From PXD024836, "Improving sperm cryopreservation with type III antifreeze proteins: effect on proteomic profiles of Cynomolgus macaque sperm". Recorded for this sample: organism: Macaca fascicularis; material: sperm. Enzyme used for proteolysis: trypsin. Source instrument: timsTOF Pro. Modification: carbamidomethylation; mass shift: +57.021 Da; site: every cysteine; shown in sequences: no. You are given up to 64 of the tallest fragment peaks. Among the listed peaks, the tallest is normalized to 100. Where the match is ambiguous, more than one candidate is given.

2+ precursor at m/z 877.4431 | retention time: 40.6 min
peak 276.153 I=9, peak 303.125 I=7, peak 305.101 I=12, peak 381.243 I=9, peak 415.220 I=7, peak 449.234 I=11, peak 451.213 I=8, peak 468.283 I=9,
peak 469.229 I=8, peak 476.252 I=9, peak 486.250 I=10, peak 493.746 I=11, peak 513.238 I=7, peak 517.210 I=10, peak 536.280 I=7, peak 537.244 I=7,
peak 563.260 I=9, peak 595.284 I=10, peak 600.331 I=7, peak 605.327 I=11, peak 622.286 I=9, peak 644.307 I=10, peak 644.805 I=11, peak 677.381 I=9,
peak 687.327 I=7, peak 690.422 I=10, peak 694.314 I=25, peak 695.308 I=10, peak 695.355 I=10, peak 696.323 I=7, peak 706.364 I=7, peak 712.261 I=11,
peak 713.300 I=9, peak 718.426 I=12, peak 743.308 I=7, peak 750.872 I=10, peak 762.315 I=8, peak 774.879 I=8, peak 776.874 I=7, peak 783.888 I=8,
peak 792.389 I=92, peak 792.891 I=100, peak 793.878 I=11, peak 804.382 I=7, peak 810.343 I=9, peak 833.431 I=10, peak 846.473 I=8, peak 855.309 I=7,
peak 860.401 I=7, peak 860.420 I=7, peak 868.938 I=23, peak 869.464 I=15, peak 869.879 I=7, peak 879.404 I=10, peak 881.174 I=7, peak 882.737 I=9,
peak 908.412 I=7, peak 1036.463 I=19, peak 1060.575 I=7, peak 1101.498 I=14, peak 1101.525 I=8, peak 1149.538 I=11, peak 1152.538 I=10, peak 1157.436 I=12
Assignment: GIPLSHLQVDGGMTSNK (high, 99%)
Mods: none | Chemical formula: C74H124N22O25S | Calculated mass: 1752.8829 Da | Matched intensity: 52% | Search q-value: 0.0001 | Order not shown by the fragments: G1-I2, P3-L4, V9-D10, G11-M13, T14-N16
Matched peaks: 303.125 is int(TSN); 381.243 is b4; 449.234 is y4; 468.283 is b5; 563.260 is y5-NH3; 605.327 is b6; 644.805 is b13-NH3++; 687.327 is y13++; 690.422 is a7; 694.314 is y7; 695.355 is b14-NH3++; 718.426 is b7; 783.888 is y15-NH3++; 792.389 is y15++; 792.891 is y15++ M+1; 804.382 is b16++; 846.473 is b8; 868.938 is precursor-NH3++; 908.412 is y9; 1036.463 is y10; 1060.575 is b10; 1149.538 is y11